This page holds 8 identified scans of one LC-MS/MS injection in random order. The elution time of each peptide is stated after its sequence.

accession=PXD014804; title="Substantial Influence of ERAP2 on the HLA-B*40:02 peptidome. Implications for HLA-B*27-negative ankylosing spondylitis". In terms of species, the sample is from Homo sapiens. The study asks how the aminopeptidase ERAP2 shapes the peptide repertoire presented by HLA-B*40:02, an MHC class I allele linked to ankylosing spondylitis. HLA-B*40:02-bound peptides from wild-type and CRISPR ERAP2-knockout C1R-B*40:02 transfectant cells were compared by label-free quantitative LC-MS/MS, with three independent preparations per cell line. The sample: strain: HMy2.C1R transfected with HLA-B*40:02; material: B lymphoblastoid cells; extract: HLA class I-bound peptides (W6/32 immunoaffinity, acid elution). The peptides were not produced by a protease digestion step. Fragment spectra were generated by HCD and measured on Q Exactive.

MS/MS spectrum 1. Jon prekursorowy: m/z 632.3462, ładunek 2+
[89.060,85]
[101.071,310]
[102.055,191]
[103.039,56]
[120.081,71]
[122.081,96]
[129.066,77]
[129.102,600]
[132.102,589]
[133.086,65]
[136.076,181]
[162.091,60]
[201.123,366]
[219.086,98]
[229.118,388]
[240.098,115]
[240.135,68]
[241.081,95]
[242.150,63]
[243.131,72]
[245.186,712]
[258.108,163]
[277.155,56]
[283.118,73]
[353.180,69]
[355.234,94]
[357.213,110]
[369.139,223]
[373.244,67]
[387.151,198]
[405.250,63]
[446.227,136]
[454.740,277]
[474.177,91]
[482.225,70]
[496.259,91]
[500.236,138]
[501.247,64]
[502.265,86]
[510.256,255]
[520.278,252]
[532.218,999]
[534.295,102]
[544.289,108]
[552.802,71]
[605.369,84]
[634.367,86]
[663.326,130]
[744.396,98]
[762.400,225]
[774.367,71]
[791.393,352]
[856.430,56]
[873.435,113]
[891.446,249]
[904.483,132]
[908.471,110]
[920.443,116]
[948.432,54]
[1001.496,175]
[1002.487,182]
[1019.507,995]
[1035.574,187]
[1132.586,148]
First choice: VEKYIEEQLL - 99%
Matched peaks:
imm. Q	101.07
imm. E	102.06
y1	132.10
imm. Y	136.08
a2	201.12
b2	229.12
internal EQ-H2O	240.10
internal QL	242.15
y2	245.19
internal EQ	258.11
internal YI	277.16
y3-H2O	355.23
b3	357.21
internal EEQ-H2O	369.14
y3	373.24
internal EEQ	387.15
internal KYI	405.25
b7++	446.23
internal IEEQ	500.24
b8-H2O++	501.25
b4-H2O	502.27
b8++	510.26
b4	520.28
internal EKYI	534.30
b6-H2O	744.40
b6	762.40
b7-H2O	873.44
b7	891.45
b8-H2O	1001.50
b8-NH3	1002.49
b8	1019.51
y8	1035.57
b9	1132.59
RT: 73.9 min

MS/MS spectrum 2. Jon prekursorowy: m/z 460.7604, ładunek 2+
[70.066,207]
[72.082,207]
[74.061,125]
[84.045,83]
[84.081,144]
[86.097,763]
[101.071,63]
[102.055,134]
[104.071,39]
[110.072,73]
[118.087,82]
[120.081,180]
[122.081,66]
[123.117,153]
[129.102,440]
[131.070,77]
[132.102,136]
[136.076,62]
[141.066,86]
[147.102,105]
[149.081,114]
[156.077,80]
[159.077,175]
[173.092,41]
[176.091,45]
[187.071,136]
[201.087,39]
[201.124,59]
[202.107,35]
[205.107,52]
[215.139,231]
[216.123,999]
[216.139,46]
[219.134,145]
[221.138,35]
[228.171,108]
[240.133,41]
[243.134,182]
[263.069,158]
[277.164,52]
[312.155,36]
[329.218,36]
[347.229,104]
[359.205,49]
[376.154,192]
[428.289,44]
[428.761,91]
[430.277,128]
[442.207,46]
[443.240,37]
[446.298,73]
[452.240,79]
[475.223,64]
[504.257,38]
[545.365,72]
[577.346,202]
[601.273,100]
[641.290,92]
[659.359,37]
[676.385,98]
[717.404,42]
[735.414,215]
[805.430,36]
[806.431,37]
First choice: M(ox)DLVVKTV - 99%
Matched peaks:
imm. V	72.08
imm. T	74.06
imm. K-NH3	84.08
imm. L/I	86.10
y1	118.09
y2-H2O	201.12
y4-NH3++	215.14
y2	219.13
b2	263.07
b3-CH4SO	312.16
y3-H2O	329.22
y3	347.23
b3	376.15
y4-H2O	428.29
precursor-CH4SO++	428.76
y4	446.30
b4	475.22
y5	545.37
RT: 48.9 min

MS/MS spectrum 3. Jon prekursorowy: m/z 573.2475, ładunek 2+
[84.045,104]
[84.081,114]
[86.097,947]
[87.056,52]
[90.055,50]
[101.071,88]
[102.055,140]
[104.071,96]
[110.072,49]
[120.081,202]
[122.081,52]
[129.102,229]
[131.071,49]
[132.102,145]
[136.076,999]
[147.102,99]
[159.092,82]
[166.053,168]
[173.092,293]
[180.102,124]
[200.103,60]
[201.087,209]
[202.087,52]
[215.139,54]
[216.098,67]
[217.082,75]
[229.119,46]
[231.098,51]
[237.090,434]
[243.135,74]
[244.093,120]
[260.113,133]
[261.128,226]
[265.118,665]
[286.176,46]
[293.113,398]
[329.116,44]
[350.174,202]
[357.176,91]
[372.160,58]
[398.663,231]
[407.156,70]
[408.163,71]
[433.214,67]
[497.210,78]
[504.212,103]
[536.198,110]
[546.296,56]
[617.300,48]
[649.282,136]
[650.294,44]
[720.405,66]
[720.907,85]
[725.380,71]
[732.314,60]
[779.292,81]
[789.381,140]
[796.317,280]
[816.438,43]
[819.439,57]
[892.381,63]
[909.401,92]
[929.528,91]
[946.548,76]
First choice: YENELM(ox)LMS - 99%
Matched peaks:
imm. E-H2O	84.05
imm. L/I	86.10
imm. N	87.06
imm. E	102.06
imm. Y	136.08
internal EL-CO	215.14
internal EN-CO	216.10
y2	237.09
internal EL	243.14
internal EN	244.09
internal LM(ox)	261.13
a2	265.12
b2	293.11
y3	350.17
internal NEL	357.18
b3	407.16
y4-CH4SO	433.21
y4	497.21
internal NELM(ox)	504.21
b4	536.20
y5-CH4SO	546.30
b5	649.28
b6-CH4SO	732.31
b6-NH3	779.29
y7-CH4SO	789.38
b6	796.32
b7-NH3	892.38
b7	909.40
RT: 68.0 min

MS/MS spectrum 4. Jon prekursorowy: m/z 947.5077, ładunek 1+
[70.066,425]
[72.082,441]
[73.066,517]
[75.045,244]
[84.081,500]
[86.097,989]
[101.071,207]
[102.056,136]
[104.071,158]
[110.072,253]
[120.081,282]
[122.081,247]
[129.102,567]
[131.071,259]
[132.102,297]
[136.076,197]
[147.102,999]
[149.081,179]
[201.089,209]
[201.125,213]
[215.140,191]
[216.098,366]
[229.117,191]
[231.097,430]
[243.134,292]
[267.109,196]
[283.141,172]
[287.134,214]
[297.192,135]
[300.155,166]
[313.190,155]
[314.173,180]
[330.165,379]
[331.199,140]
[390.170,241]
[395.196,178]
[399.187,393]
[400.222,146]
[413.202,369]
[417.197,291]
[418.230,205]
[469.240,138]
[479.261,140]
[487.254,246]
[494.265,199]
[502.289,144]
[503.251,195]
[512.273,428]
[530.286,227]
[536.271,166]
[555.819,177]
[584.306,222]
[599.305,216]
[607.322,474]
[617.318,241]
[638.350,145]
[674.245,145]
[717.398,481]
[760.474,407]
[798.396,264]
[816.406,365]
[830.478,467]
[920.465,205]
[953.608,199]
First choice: TEVSLSQAL - 99%
Matched peaks:
imm. V	72.08
imm. L/I	86.10
imm. Q	101.07
imm. E	102.06
y1	132.10
b2	231.10
internal SQA	287.13
b3	330.17
y3	331.20
b4-H2O	399.19
y4-H2O	400.22
b4	417.20
y4	418.23
a5	502.29
b5-H2O	512.27
b5	530.29
b6-H2O	599.31
b6	617.32
b8-H2O	798.40
b8	816.41
RT: 72.4 min

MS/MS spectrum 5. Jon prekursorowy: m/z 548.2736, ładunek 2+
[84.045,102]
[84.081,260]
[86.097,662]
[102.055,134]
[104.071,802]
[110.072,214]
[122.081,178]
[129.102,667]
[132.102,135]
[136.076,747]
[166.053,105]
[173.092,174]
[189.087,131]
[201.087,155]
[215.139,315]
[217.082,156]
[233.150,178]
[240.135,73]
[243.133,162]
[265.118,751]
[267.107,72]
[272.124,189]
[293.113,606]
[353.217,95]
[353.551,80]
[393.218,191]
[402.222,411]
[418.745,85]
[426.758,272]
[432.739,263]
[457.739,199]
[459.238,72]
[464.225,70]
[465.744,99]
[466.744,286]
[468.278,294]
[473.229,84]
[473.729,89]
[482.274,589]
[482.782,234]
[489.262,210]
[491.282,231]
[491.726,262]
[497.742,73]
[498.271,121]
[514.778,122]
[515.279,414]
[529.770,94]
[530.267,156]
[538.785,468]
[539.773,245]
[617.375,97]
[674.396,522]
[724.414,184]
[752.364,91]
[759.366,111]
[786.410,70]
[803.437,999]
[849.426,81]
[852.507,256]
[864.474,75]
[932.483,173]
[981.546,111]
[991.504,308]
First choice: YEEGSNKRL - 99%
Matched peaks:
imm. E-H2O	84.05
imm. K-NH3	84.08
imm. L/I	86.10
imm. E	102.06
y1	132.10
imm. Y	136.08
a2	265.12
b2	293.11
y7-H2O++	393.22
y7++	402.22
y8-H2O++	457.74
y8++	466.74
y5	617.38
y6	674.40
y7-NH3	786.41
y7	803.44
y8	932.48
RT: 23.0 min

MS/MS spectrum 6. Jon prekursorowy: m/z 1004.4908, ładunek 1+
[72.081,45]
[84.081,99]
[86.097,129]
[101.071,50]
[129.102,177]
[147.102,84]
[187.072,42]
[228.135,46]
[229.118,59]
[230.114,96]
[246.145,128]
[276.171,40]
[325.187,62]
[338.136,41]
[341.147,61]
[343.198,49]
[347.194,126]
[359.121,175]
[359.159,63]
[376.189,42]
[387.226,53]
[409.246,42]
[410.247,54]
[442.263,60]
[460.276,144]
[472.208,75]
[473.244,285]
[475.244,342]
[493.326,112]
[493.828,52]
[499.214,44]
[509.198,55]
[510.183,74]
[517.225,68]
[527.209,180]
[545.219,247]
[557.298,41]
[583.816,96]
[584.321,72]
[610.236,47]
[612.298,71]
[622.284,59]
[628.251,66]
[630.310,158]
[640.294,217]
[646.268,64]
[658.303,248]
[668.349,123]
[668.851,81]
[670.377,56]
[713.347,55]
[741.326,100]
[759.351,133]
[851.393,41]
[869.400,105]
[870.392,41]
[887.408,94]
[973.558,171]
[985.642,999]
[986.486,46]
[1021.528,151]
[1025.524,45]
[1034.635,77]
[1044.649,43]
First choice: GEGDSVITQV - 99%
Matched peaks:
imm. V	72.08
imm. L/I	86.10
imm. Q	101.07
b2	187.07
y2-H2O	228.14
y2	246.15
internal ITQ-H2O	325.19
internal ITQ	343.20
y3	347.19
b4	359.12
y4-H2O	442.26
y4	460.28
a6	517.23
b6-H2O	527.21
b6	545.22
a7	630.31
b7-H2O	640.29
b7	658.30
b8	759.35
b9-H2O	869.40
b9-NH3	870.39
b9	887.41
precursor-H2O	986.49
RT: 58.9 min

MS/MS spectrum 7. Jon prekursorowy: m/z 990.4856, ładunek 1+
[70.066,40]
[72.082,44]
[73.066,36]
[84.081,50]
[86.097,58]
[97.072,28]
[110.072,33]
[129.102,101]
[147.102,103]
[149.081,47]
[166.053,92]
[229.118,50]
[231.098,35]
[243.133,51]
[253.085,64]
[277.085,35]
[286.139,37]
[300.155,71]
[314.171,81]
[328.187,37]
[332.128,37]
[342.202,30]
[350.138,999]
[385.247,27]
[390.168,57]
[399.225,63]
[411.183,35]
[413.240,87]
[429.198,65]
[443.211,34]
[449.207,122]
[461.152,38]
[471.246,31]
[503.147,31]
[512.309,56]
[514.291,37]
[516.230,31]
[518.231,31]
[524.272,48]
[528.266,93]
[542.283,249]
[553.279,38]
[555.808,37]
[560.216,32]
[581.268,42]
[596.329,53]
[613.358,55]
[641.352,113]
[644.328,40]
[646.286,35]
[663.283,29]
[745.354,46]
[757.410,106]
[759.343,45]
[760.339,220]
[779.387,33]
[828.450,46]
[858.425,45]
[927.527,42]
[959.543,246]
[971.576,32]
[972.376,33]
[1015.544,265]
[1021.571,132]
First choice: LEAVEVPSM(ox) - 99%
Matched peaks:
imm. P	70.07
imm. V	72.08
imm. L/I	86.10
y1	166.05
internal VE	229.12
b2	243.13
y2	253.09
y3-CH4SO	286.14
internal EAV	300.16
b3	314.17
internal VEV	328.19
y3-H2O	332.13
y3	350.14
a4	385.25
internal AVEV	399.23
b4	413.24
internal EAVE	429.20
y4	449.21
a5	514.29
b5-H2O	524.27
b5	542.28
a6	613.36
b6	641.35
RT: 56.3 min

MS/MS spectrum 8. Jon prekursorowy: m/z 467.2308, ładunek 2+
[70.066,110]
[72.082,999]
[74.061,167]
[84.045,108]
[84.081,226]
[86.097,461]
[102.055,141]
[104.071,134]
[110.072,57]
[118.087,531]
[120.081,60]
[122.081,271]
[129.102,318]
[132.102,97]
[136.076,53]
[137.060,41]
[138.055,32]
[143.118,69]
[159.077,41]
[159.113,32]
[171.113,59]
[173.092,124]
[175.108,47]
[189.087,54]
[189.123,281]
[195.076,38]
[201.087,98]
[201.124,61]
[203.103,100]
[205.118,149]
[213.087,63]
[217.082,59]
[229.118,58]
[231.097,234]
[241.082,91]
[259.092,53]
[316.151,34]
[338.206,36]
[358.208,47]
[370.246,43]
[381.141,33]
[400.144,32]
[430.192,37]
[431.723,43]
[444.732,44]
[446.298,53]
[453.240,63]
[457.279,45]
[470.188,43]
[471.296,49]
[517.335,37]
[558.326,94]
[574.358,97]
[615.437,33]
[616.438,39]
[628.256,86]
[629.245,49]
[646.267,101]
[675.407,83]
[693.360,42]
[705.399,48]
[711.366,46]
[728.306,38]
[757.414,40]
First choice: VENSSEVAV - 99%
Matched peaks:
imm. V	72.08
imm. E-H2O	84.05
imm. E	102.06
y1	118.09
y2-H2O	171.11
y2	189.12
a2	201.12
b2	229.12
internal SEV	316.15
b4	430.19
b6-H2O	628.26
b6-NH3	629.25
b6	646.27
b7-NH3	728.31
Likely also present: EETGAKISV (2+), giving y2 205.12, b2 259.09, y4 446.30, y5 517.34, y6 574.36, y7 675.41
RT: 39.9 min